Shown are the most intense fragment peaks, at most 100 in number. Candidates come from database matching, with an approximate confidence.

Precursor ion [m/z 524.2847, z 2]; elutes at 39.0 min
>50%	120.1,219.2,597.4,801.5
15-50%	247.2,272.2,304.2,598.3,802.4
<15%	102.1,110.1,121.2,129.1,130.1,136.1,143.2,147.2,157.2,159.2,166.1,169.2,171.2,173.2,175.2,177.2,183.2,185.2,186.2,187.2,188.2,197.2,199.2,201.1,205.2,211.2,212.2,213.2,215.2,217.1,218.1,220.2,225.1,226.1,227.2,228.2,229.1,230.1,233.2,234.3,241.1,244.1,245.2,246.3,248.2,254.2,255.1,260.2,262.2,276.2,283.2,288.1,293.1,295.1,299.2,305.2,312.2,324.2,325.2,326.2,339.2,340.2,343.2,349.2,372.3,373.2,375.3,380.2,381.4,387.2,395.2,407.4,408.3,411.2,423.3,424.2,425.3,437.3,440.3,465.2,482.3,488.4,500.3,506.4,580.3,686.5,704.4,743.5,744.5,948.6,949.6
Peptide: VFGFPLDRP [firm, 99%]
Modifications: none
Monoisotopic mass: 1046.5549 Da
Error: -0.1 ppm
Explained intensity: 53%
Backbone bonds with an ion: 7 of 8
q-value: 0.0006
Source protein: Hexamerin 70c (Hex70c, A0A8U1C2Y4)
Species: Apis mellifera
Peptide ends: one end was not made by the enzyme
Order not shown by the fragments: R8-P9
Matched peaks: imm. F at 120.1, y5 at 597.4, a2 at 219.2, y7 at 801.5, b3 at 304.2, b2 at 247.2, y7 isotope at 802.4, y2 at 272.2, y5 isotope at 598.3, y5++ at 299.2, y4 at 500.3, y8 at 948.6, b2-H2O at 229.1, a4 at 423.3, y8 isotope at 949.6, y6 at 744.5, y4-H2O at 482.3, y5-NH3 at 580.3, y3 at 387.2, a3 at 276.2, y2-NH3 at 255.1, y2-H2O at 254.2

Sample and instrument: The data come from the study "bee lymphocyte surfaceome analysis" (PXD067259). The sample was taken from Apis mellifera. The study maps the cell surface proteome (surfaceome) of honey bee hemocytes to catalogue proteins that mediate immune cell interactions. Hemocytes were shaved with trypsin to release surface peptides, which were analysed by shotgun proteomics alongside transcriptomics. The sample: material: hemocytes; extract: cell-surface tryptic shaving peptides. The sample was digested using trypsin. Fragmentation: HCD; instrument: Orbitrap Exploris 240. Expect fragment mass errors of up to 0.5 m/z.